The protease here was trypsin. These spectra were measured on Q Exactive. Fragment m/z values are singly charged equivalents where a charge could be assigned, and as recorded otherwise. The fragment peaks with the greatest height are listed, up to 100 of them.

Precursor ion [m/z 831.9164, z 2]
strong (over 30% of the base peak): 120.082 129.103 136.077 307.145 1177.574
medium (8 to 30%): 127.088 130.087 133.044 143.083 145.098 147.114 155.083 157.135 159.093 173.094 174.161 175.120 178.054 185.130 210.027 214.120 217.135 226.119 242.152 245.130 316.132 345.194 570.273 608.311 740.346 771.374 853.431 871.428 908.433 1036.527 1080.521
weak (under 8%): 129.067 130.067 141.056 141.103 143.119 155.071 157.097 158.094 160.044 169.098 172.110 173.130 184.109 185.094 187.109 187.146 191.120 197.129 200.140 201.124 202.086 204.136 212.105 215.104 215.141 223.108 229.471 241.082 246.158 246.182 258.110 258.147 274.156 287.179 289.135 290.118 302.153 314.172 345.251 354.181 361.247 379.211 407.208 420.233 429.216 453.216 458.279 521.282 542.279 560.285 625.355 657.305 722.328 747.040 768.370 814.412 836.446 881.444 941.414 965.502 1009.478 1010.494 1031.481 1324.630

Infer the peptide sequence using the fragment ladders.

Precursor at m/z 831.9164 and 2+, hence neutral mass 1661.818 Da.

y fragments, read from the C-terminus, starting with one water and one proton (19.018):
y1 147.114: +128.096 = K
y2 307.145: +160.031 = C(+57.02)
y3 420.233: +113.088 = L/I
y4 521.282: +101.049 = T
y5 608.311: +87.029 = S
y6 771.374: +163.063 = Y
y7 908.433: +137.059 = H
y8 1009.478: +101.045 = T
y9 1080.521: +71.043 = A
y10 1177.574: +97.053 = P
y11 1324.630: +147.056 = F
Step from the final y ion to the whole peptide (MH+): 338.20 = unidentified residues

Starting from a proton (1.007), the b series reads from the N-terminus:
b2 185.130: +184.123 = a mass that would fit A + L/I
b3 242.152: +57.022 = G

Across the two ladders, b 242.152 to the complement of y 1324.630: 97.05 = P

These steps get as far as [184.123]GPFPATHYSTLC(+57.02)K, leaving the gaps open. L = Leu or Ile.

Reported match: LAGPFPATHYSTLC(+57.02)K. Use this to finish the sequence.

184.123: LA, 184.121 by calculation
Total: 1661.824 Da calculated, 1661.818 Da from the precursor.

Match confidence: 99%
Marked peaks: y10 1177.574, y1-H2O 129.103, imm F 120.082, imm Y 136.077, y2 307.145, y1 147.114, y6 771.374, y7 908.433, internal-AGP 226.119, y1-NH3 130.087, y5 608.311, b3 242.152, a2 157.135, b2 185.130, internal-PATHY 570.273, y9 1080.521, imm C(cam) 133.044, internal-PATH 407.208, internal-PATHYS 657.305, y11 1324.630, y8 1009.478, y2-NH3 290.118, y2-H2O 289.135, y4 521.282, y3 420.233, internal-GPF 302.153